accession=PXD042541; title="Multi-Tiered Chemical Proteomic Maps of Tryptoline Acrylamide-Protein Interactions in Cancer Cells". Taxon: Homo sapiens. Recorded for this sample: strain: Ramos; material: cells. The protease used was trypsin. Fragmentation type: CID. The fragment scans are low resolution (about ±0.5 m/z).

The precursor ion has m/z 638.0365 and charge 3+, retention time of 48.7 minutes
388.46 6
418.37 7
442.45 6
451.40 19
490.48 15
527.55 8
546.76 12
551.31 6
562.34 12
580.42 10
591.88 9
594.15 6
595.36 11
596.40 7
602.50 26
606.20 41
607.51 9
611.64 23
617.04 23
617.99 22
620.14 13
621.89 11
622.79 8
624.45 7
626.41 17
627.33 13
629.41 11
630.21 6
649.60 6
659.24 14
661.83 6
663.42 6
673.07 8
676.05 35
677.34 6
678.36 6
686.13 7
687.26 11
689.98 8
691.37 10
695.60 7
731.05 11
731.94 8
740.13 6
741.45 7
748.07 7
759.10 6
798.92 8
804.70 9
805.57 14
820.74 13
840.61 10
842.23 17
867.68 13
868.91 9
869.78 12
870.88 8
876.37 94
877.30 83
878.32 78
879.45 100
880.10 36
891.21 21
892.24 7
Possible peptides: {"[+304.2071]-IK[+304.2071]ELEEMQQR": "90%"}
PTMs: a TMTpro tag on the N-terminus and a TMTpro tag on K2
Molecular formula: C70[13C]14H144N18[15N]4O25S
Calculated monoisotopic mass: 1911.0745 Da
Mass error: +6.9 ppm
From protein: Differentially expressed in FDCP 6 homolog (DEF6, Q9H4E7)
Measured neutral mass: 1911.088 Da
Stretches of unproven order: K2-E3, L4-E5
Fragment annotation:
| m/z | ion |
|---|---|
| 562.34 | y4 |
| 691.37 | y5 |
| 748.07 | y9^2 |
| 418.37 | b1 |
| 490.48 | b3^2 |
| 611.64 | b5^2 |
| 676.05 | b6^2 |
| 741.45 | b7^2 |
| 805.57 | b8^2 |
| 869.78 | b9^2 |